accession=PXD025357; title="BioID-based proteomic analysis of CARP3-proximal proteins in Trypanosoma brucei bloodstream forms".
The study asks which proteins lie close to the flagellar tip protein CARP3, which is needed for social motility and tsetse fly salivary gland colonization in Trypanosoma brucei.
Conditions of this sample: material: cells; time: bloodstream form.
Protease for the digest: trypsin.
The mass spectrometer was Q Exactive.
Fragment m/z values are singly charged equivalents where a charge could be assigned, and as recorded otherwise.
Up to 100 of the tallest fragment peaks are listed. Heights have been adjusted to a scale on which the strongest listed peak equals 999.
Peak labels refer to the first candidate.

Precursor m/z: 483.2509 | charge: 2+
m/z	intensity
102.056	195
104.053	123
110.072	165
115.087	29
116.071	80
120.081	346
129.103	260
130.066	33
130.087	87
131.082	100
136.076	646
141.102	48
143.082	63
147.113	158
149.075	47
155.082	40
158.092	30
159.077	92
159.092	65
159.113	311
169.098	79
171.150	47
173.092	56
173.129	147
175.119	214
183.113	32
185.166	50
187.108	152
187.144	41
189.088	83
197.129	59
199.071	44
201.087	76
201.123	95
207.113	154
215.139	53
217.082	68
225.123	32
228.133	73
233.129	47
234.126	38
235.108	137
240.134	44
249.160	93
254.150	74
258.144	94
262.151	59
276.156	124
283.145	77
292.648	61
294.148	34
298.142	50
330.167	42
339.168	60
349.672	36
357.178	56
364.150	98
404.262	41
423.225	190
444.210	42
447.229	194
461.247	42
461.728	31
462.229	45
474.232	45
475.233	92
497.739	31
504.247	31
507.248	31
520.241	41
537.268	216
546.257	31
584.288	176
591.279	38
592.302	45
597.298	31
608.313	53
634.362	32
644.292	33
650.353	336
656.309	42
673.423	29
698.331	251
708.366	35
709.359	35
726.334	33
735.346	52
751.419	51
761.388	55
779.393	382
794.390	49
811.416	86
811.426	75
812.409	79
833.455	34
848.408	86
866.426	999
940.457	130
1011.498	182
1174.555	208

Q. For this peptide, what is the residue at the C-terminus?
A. That is lysine (K).

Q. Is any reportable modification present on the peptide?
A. No, none to report.

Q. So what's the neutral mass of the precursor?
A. 964.487 Da, calculated as (m/z − 1.00728) × 2.

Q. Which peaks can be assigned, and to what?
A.
866.426,y7
779.393,y6
120.081,immonium F
650.353,y5
159.113,a2
129.103,y1-H2O
537.268,y4
102.056,immonium E
423.225,y3
147.113,y1
187.108,b2
276.156,y2
258.144,y2-H2O
130.087,y1-NH3
169.098,b2-H2O
339.168,ELN-H2O internal
357.178,ELN internal
761.388,y6-H2O
298.142,b3-H2O
330.167,SEL internal
444.210,SELN internal
520.241,y4-NH3
504.247,ELNF internal

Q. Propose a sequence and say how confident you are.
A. VSELNFEK (0.99)